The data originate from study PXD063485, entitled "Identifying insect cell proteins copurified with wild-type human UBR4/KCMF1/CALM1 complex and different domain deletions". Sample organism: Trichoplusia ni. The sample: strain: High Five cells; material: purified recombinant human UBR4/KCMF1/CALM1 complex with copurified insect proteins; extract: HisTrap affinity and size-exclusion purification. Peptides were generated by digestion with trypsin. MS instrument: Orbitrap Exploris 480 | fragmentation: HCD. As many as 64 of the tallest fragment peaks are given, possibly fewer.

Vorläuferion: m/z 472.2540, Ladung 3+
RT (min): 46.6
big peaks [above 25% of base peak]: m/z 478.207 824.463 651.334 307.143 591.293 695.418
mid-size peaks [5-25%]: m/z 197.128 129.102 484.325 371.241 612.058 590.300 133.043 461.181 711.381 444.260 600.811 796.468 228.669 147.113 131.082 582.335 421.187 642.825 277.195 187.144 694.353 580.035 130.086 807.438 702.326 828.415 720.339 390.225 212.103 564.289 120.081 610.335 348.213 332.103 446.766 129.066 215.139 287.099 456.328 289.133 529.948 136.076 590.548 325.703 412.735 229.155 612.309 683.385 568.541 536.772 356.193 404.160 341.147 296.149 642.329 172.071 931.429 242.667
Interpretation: LTRLPNELGNC(+57.02)K
Confidence: very high, 99%
Alternative assignments: -
Elemental formula: C59H103N19O19S | Precursor mass error: +0.2 ppm | Cleavages seen: 10 of 11 | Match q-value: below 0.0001 | Source protein: Protein lap4 isoform X1 (LOC113496801, A0A7E5VUW9) | Position in protein: 347-358 | Taxon: Trichoplusia ni | Measured neutral mass: 1413.740 Da | Order taken from the database: P5-N6
Ions assigned: 129.102 y1-H2O+, 130.086 y1-NH3+, 133.043 imm(C(cam)), 147.113 y1+, 172.071 internal GN, 187.144 a2+, 197.128 b2-H2O+, 212.103 internal PN, 215.139 b2+, 242.667 b4++, 289.133 y2-H2O+, 296.149 y5++, 307.143 y2+, 332.103 internal GNC(+57.02), 341.147 internal PNE, 348.213 b6++, 371.241 b3+, 404.160 y3-NH3+, 412.735 b7++, 421.187 y3+, 456.328 a4+, 461.181 y4-NH3+, 478.207 y4+, 484.325 b4+, 591.293 y5+, 600.811 y10++, 642.329 y11-H2O++, 642.825 y11-NH3++, 651.334 y11++, 695.418 b6+, 702.326 y6-H2O+, 720.339 y6+, 796.468 a7+, 807.438 b7-NH3+, 824.463 b7+, 931.429 y8+